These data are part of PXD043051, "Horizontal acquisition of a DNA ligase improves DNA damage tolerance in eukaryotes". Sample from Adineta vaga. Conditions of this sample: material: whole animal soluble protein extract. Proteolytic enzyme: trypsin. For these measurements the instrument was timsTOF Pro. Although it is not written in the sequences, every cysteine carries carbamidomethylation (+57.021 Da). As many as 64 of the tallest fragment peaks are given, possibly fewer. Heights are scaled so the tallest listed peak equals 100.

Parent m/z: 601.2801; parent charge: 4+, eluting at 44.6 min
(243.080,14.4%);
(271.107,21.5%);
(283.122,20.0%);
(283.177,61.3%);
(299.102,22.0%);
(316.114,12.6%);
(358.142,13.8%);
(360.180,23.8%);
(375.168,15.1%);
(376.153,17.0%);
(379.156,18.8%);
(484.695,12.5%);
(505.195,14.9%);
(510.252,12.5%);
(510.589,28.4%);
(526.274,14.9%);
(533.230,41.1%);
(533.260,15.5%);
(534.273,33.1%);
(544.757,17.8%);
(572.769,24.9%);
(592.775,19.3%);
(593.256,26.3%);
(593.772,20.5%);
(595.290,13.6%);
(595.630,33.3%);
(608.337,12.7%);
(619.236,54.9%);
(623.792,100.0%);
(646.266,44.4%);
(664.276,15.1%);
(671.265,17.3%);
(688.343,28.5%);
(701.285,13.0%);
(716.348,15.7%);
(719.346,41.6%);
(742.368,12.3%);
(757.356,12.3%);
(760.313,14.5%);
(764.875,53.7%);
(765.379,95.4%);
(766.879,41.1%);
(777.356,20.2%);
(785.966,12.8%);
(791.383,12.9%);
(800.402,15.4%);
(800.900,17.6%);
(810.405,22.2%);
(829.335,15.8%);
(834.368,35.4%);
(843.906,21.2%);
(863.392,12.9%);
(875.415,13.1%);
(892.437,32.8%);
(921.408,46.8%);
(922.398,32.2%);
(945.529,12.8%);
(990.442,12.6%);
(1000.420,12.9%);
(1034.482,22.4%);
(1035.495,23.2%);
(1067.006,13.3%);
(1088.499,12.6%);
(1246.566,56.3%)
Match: NPYDEPSAPGKPEVSDWDKDR, almost certain, 99%
Chemical formula: C104H152N28O38 | Precursor mass error: +3.8 ppm | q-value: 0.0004
Fragment matches:
int PGK: 283.177
b3-NH3: 358.142
y5²⁺: 360.180
b3: 375.168
int PYD: 376.153
int PYDE: 505.195
y13³⁺: 510.252
y4: 533.260
y20⁴⁺: 572.769
y16³⁺: 595.290
int PGKPEV: 608.337
b5: 619.236
y10²⁺: 623.792
y12²⁺: 716.348
y5: 719.346
y13²⁺: 764.875
y13²⁺ isotope: 765.379
y14-H2O²⁺: 791.383
y14²⁺: 800.402
y14²⁺ isotope: 800.900
y6: 834.368
y15²⁺: 843.906
y16²⁺: 892.437
y7: 921.408
y10: 1246.566